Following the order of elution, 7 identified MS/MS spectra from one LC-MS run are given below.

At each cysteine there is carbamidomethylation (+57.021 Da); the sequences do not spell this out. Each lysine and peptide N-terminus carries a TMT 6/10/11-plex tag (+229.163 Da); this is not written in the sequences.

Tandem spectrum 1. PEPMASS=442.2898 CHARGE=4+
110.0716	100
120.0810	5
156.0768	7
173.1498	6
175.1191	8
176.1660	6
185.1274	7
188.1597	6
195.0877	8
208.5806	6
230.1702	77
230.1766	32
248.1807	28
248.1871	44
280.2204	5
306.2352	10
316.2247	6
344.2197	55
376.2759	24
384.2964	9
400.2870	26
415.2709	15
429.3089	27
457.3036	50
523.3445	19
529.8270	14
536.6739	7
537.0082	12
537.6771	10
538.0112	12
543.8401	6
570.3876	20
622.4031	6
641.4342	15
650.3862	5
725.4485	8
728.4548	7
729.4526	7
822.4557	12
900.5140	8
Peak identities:
120.0810 imm. F
230.1702 whole tag
376.2759 y1
415.2709 b5^3
523.3445 y2
622.4031 b5^2
822.4557 y5
Top hit: KKPSDFK - 90%
Chemical formula: C71[13C]16H144N14[15N]4O19
Precursor mass error: +1.6 ppm
Bond coverage: 3 of 6
Protein match: Transcriptional regulator ATRX (ATRX, P46100)
Taxon: Homo sapiens
Observed mass: 1765.130 Da

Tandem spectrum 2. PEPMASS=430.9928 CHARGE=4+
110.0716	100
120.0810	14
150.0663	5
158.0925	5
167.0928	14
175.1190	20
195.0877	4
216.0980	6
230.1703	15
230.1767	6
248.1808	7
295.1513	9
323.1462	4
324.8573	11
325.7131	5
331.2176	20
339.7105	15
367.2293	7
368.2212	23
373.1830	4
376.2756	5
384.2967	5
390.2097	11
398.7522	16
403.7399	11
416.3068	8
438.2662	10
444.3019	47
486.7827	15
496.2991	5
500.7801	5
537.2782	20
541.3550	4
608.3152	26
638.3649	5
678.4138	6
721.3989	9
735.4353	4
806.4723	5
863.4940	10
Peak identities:
110.0716 imm. H
120.0810 imm. F
158.0925 y1-NH3
167.0928 int HG-CO
175.1190 y1
195.0877 int HG
216.0980 int SQ
230.1703 whole tag
323.1462 int HGAG
331.2176 b1
339.7105 b4^2
368.2212 b5^2
373.1830 y3-NH3
390.2097 y3
403.7399 b6^2
416.3068 a2
444.3019 b2
500.7801 b8^2
537.2782 y4
541.3550 b3
608.3152 y5
678.4138 b4
721.3989 y6
735.4353 b5
806.4723 b6
863.4940 b7
Top hit: TLPHGAGHLAFSQR - 99%
Chemical formula: C74[13C]4H122N23[15N]O20
Precursor mass error: +2.9 ppm
Bond coverage: 12 of 13
Protein match: WD repeat-containing protein 46 (WDR46, O15213)
Taxon: Homo sapiens
Observed mass: 1719.942 Da

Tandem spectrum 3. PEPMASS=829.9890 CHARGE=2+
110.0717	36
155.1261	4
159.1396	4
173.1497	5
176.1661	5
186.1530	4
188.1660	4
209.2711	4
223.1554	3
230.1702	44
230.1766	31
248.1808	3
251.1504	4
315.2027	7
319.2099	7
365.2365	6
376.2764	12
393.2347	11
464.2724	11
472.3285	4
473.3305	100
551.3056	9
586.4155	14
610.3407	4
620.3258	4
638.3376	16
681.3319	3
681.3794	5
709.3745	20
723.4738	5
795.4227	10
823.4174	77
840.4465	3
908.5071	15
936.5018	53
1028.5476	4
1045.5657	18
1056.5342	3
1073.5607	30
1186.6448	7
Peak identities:
110.0717 imm. H
223.1554 int LH-CO
230.1702 whole tag
251.1504 int LH
365.2365 a1
376.2764 y1
393.2347 b1
464.2724 b2
473.3305 y2
551.3056 b3
586.4155 y3
610.3407 a4
620.3258 b4-H2O
638.3376 b4
681.3794 a5
709.3745 b5
723.4738 y4
795.4227 a6
823.4174 b6
908.5071 a7
936.5018 b7
1045.5657 a8
1056.5342 b8-NH3
1073.5607 b8
1186.6448 b9
Top hit: YASSANLHLPK - 99%
Chemical formula: C70[13C]8H125N17[15N]2O20
Precursor mass error: +4.6 ppm
Bond coverage: 10 of 10
Protein match: Alpha-1-antiproteinase (SERPINA1, P34955)
Taxon: Bos taurus
Observed mass: 1657.963 Da

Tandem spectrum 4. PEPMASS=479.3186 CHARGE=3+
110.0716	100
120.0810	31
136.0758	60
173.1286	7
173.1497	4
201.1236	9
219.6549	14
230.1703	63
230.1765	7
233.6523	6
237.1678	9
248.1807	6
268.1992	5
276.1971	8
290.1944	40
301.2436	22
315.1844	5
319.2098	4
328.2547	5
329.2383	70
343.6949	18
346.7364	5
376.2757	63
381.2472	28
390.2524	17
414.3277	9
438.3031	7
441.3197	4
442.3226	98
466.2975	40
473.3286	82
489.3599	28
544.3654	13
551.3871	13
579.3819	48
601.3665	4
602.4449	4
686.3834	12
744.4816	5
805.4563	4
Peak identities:
110.0716 imm. H
173.1286 int LS-CO
201.1236 int LS
230.1703 whole tag
237.1678 y2^2
290.1944 b3^2
301.2436 a1
329.2383 b1
346.7364 b4^2
376.2757 y1
381.2472 b5-H2O^2
390.2524 b5^2
414.3277 a2
442.3226 b2
473.3286 y2
544.3654 y3
551.3871 a3
579.3819 b3
744.4816 y5
Top hit: VIHLSLAPK - 99%
Chemical formula: C62[13C]8H120N14[15N]2O15
Precursor mass error: +0.8 ppm
Bond coverage: 8 of 8
Protein match: Protein RRP5 homolog (PDCD11, Q14690)
Taxon: Homo sapiens
Observed mass: 1434.934 Da

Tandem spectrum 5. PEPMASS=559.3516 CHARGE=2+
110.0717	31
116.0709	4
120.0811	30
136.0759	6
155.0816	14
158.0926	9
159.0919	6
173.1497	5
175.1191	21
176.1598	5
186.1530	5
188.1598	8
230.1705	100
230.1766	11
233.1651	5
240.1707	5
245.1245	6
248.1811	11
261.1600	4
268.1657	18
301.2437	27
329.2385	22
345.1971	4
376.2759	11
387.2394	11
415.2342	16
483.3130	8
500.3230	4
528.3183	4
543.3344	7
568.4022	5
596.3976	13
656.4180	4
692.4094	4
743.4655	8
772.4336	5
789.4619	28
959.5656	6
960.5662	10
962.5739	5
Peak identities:
120.0811 imm. F
158.0926 y1-NH3
175.1191 y1
230.1705 whole tag
245.1245 y2-NH3
268.1657 int PGI
301.2437 a1
329.2385 b1
415.2342 int PGIF
483.3130 b3
528.3183 int PGIFI
568.4022 a4
596.3976 b4
692.4094 y6
743.4655 b5
772.4336 y7-NH3
789.4619 y7
Top hit: VPGIFISR - 99%
Chemical formula: C50[13C]4H89N12[15N]O12
Precursor mass error: +2.5 ppm
Bond coverage: 6 of 7
Observed mass: 1116.689 Da

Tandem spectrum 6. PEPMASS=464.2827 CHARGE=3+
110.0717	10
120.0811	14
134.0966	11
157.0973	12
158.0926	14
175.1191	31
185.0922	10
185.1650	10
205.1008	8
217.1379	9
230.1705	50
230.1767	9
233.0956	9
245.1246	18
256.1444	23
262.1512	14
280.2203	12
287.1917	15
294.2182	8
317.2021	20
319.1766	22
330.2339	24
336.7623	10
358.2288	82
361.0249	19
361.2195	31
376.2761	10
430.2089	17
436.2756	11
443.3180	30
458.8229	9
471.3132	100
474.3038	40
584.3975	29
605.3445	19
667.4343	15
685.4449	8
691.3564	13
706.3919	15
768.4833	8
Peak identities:
158.0926 y1-NH3
175.1191 y1
205.1008 int TM-CO
230.1705 whole tag
233.0956 int TM
245.1246 y2-NH3
262.1512 y2
287.1917 b1
330.2339 a2
358.2288 b2
361.2195 y3
443.3180 a3
471.3132 b3
474.3038 y4
584.3975 b4
605.3445 y5
667.4343 b5-H2O
685.4449 b5
706.3919 y6
768.4833 b6-H2O
Top hit: GAILTTMLVSR - 99%
Chemical formula: C58[13C]4H112N15[15N]O17S
Precursor mass error: +3.3 ppm
Bond coverage: 10 of 10
Protein match: Calcium/calmodulin-dependent protein kinase type II subunit gamma (CAMK2G, Q13555)
Taxon: Homo sapiens
Observed mass: 1389.826 Da

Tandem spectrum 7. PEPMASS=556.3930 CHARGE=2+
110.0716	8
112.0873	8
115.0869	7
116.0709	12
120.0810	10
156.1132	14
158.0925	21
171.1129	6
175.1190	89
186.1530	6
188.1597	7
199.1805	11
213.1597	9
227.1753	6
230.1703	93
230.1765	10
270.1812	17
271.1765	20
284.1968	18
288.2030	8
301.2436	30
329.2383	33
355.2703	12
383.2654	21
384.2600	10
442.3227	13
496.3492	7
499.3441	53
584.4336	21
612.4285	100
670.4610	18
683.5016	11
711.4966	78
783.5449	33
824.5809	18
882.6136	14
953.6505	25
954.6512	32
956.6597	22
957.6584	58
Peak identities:
112.0873 imm. R-NH3
158.0925 y1-NH3
171.1129 int LG
175.1190 y1
199.1805 int LL-CO
213.1597 int LV
227.1753 int LL
230.1703 whole tag
270.1812 int GLV
271.1765 y2-NH3
284.1968 int LGL
288.2030 y2
301.2436 a1
329.2383 b1
383.2654 int LGLV
384.2600 y3-NH3
442.3227 b2
499.3441 b3
584.4336 a4
612.4285 b4
670.4610 y6
683.5016 a5
711.4966 b5
783.5449 y7
824.5809 b6
Top hit: VLGLVLLR - 99%
Chemical formula: C50[13C]4H99N12[15N]O11
Precursor mass error: +2.1 ppm
Bond coverage: 7 of 7
Observed mass: 1110.771 Da

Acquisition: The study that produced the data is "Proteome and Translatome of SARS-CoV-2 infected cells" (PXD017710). The sample was obtained from Homo sapiens. The sample: run type: fraction series; material: cells; fraction: 8. The proteins had been digested by trypsin. Instrument: Q Exactive HF, HCD.